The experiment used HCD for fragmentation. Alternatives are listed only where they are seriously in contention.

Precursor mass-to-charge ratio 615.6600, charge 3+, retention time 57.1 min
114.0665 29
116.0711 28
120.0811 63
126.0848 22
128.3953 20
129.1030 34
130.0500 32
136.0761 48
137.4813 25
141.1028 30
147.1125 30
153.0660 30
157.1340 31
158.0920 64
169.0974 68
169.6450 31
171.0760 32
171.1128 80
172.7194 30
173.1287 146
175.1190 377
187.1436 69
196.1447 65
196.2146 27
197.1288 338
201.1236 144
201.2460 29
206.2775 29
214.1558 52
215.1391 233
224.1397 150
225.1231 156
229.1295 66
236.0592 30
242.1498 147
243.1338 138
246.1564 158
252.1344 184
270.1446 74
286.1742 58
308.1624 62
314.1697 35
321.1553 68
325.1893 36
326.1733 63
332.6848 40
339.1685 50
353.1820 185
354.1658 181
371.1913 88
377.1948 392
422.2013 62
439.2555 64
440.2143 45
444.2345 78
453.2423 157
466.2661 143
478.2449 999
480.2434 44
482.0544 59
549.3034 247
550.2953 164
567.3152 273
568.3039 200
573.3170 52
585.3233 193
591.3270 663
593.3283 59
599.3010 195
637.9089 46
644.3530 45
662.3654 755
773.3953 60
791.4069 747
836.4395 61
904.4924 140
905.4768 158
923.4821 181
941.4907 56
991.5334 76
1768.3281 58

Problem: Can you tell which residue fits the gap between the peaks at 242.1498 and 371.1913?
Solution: The step is 129.0415; glutamate (E) has residue mass 129.0426 and matches it.

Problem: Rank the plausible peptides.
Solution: QLEITPATSLEALTMAR - 0.90

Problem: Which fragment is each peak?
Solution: [(141.1028, "int PA-CO"), (158.0920, "y1-NH3"), (169.0974, "int PA"), (173.1287, "int SL-CO"), (175.1190, "y1"), (187.1436, "int IT-CO"), (197.1288, "int IT-H2O"), (201.1236, "int SL"), (214.1558, "a2"), (215.1391, "int IT"), (224.1397, "b2-H2O"), (225.1231, "b2-NH3"), (229.1295, "y2-NH3"), (242.1498, "b2"), (243.1338, "int LE"), (246.1564, "y2"), (252.1344, "int TPA-H2O"), (270.1446, "int TPA"), (286.1742, "int ALT"), (314.1697, "int LEA"), (353.1820, "b3-H2O"), (354.1658, "b3-NH3"), (371.1913, "b3"), (377.1948, "y3"), (444.2345, "y8-NH3(2+)"), (466.2661, "b4-H2O"), (478.2449, "y4"), (567.3152, "b5-H2O"), (568.3039, "b5-NH3"), (573.3170, "y5-H2O"), (585.3233, "b5"), (591.3270, "y5"), (599.3010, "int PATSLE"), (644.3530, "y6-H2O"), (662.3654, "y6"), (773.3953, "y7-H2O"), (791.4069, "y7"), (904.4924, "y8"), (923.4821, "b9-H2O"), (941.4907, "b9"), (991.5334, "y9")]

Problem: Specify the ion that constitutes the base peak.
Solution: You are looking at y4 at m/z 478.2449, which corresponds to the last 4 residues (TMAR), charge 1+.

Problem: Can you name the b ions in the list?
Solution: b2, b3, b5 and b9.

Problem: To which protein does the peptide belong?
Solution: Ribokinase (RBKS, Q9H477), residues 152 to 168.